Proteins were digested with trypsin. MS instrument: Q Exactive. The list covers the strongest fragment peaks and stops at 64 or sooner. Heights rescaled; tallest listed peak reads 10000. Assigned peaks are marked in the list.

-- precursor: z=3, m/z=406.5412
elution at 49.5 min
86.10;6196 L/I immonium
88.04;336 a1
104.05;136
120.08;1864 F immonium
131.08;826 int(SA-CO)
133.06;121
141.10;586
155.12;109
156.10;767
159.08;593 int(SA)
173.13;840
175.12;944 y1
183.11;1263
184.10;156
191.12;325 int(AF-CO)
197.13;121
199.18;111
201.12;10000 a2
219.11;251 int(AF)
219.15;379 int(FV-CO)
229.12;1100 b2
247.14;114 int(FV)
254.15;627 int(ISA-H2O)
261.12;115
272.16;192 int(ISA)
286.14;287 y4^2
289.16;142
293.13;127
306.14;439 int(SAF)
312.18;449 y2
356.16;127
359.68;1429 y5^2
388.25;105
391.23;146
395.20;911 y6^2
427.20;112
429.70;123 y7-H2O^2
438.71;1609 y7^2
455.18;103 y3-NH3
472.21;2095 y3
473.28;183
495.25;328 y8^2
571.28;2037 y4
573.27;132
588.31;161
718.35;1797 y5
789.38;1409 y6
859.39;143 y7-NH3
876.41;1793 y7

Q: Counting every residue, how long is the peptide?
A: Residue count: 10.

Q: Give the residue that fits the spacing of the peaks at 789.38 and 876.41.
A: The observed gap, 87.03, agrees with the residue mass of serine (S), 87.03.

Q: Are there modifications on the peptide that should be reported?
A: Yes, list carbamidomethylation on C8.

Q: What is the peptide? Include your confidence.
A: DIISAFVC[+57.0215]HR
Match probability: 99%
Other contenders: none close